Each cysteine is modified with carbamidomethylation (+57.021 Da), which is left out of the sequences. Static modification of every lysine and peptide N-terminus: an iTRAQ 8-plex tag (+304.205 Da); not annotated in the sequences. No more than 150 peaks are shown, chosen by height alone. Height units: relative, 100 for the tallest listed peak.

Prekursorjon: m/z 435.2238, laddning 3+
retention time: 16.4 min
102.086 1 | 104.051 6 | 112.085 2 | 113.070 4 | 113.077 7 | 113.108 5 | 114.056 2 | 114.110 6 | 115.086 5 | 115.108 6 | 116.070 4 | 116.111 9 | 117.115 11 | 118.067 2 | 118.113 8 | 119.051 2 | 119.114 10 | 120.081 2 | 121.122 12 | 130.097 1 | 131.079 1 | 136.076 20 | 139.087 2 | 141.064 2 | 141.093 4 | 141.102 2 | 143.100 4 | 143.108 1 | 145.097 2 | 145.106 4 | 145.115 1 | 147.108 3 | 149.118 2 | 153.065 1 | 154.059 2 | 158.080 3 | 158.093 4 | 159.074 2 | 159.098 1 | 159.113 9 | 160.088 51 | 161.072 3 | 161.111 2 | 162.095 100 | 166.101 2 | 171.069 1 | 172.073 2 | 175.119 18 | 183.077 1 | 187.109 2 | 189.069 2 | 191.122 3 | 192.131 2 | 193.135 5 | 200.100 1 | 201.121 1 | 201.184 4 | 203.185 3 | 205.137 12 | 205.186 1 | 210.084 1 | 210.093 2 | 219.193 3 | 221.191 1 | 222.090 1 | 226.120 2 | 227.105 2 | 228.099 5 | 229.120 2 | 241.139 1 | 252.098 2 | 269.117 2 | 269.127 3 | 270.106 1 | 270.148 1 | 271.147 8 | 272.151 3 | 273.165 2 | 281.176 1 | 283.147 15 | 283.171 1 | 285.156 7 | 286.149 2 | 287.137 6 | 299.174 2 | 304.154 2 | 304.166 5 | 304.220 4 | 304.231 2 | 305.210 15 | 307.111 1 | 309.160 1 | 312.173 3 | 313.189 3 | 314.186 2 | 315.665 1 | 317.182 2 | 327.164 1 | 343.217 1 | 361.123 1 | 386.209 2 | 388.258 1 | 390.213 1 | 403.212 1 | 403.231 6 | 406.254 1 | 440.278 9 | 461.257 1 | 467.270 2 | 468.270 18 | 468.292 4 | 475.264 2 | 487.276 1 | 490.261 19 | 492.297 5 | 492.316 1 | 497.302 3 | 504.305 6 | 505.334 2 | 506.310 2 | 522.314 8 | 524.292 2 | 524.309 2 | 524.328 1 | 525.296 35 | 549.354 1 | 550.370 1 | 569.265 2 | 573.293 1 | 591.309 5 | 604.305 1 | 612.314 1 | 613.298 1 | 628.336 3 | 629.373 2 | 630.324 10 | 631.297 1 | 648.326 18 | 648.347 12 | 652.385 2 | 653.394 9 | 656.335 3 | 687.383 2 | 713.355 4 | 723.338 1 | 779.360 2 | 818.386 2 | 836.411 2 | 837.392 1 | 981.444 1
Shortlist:
- YGMGTSVER (confidence 0.99)
Chemical formula: C48[13C]7H90N15[15N]O18S
Calculated monoisotopic mass: 1302.6545 Da
Error: -3.8 ppm
Intensity explained: 38%
Cleavages seen: 8 of 8
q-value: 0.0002
Protein: Pyruvate dehydrogenase E1 component subunit alpha, somatic form, mitochondrial (Pdha1, P35486)
Stretches of unproven order: none
Matched peaks: 175.119 = y1, 304.166 = y2, 403.231 = y3, 490.261 = y4, 591.309 = y5, 648.326 = y6, 779.360 = y7, 468.270 = b1, 525.296 = b2, 656.335 = b3, 713.355 = b4, 158.093 = y1-NH3, 286.149 = y2-H2O, 287.137 = y2-NH3, 386.209 = y3-NH3, 573.293 = y5-H2O, 630.324 = y6-H2O, 631.297 = y6-NH3, 315.665 = y6-H2O 2+, 818.386 = y8-H2O, 440.278 = a1, 497.302 = a2, 628.336 = a3, 104.051 = imm M, 136.076 = imm Y, 305.210 = cleaved tag, 113.108 = tag reporter, 114.110 = tag reporter, 115.108 = tag reporter, 116.111 = tag reporter, 117.115 = tag reporter, 118.113 = tag reporter, 119.114 = tag reporter, 121.122 = tag reporter

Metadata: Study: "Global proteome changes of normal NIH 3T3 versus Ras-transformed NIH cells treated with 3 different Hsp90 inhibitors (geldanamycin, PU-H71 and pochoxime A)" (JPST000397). Material from Mus musculus was analysed. Conditions of this sample: material: cultured fibroblast cells; time: 24 h treatment; medium: DMEM with 10% fetal bovine serum; mixed in run: normal NIH-3T3 and Ras-transformed NIH-3T3 cells treated with vehicle (DMSO), geldanamycin, PU-H71 or pochoxime A. Enzymatic digestion was performed using trypsin. The data come from TripleTOF 5600.